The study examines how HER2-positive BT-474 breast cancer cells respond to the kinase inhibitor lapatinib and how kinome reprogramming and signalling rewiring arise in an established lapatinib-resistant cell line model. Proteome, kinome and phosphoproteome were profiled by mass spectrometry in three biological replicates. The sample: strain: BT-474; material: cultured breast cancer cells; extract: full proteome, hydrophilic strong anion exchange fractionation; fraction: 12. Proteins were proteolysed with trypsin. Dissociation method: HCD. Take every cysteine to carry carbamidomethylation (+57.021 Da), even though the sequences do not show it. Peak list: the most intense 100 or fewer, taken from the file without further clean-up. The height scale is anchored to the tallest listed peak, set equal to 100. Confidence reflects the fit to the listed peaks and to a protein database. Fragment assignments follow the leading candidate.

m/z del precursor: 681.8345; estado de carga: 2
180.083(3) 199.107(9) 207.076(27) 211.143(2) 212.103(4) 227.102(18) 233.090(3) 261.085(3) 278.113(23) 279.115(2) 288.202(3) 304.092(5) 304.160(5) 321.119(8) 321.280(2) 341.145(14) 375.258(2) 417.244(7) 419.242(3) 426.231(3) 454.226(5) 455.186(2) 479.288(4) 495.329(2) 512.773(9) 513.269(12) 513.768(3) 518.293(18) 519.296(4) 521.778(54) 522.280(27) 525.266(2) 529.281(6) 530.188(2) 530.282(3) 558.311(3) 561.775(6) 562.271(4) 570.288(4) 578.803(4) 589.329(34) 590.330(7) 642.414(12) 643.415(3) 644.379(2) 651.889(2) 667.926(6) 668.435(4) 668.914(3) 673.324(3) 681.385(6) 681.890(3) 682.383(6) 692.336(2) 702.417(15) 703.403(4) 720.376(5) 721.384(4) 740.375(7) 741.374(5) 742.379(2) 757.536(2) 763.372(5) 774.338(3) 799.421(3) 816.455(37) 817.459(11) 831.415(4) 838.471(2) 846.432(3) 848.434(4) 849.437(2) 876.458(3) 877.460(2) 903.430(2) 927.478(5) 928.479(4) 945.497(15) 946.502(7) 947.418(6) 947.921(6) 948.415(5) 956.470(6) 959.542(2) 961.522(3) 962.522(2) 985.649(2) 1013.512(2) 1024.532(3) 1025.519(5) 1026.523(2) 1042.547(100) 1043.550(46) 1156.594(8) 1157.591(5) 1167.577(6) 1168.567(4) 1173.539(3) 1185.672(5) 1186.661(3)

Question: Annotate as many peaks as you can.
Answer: {"1042.547": "y9", "521.778": "y9++", "1043.550": "y9 13C", "816.455": "y7", "589.329": "y5", "207.076": "b1", "522.280": "y9++ 13C", "518.293": "y4", "227.102": "int. PE", "702.417": "y6", "945.497": "y8", "341.145": "int. NPE", "513.269": "y9-NH3++", "817.459": "y7 13C", "512.773": "y9-H2O++", "199.107": "int. PE-CO", "1156.594": "y10", "321.119": "b2", "590.330": "y5 13C", "417.244": "y3", "946.502": "y8 13C", "1025.519": "y9-NH3", "304.160": "y2", "454.226": "int. PENL", "304.092": "b2-NH3", "1157.591": "y10 13C", "212.103": "int. NP", "578.803": "y10++", "519.296": "y4 13C", "570.288": "y10-NH3++", "513.768": "y9-NH3++ 13C", "799.421": "y7-NH3", "1024.532": "y9-H2O", "673.324": "precursor-NH3++", "774.338": "b6", "1026.523": "y9-NH3 13C", "525.266": "int. PENLA", "530.188": "b4-NH3", "455.186": "int. NPEN"}

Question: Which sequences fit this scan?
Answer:
#1 (carb)-YNPENLATLER: firm

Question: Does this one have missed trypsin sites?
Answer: No.

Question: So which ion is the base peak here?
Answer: You are looking at y9 at m/z 1042.547, which corresponds to the last 9 residues (PENLATLER), charge 1+.

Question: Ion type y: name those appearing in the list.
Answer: y2, y3, y4, y5, y6, y7, y8, y9 and y10.

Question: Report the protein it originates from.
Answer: Eukaryotic translation initiation factor 3 subunit K (EIF3K, Q9UBQ5), residues 21 to 31.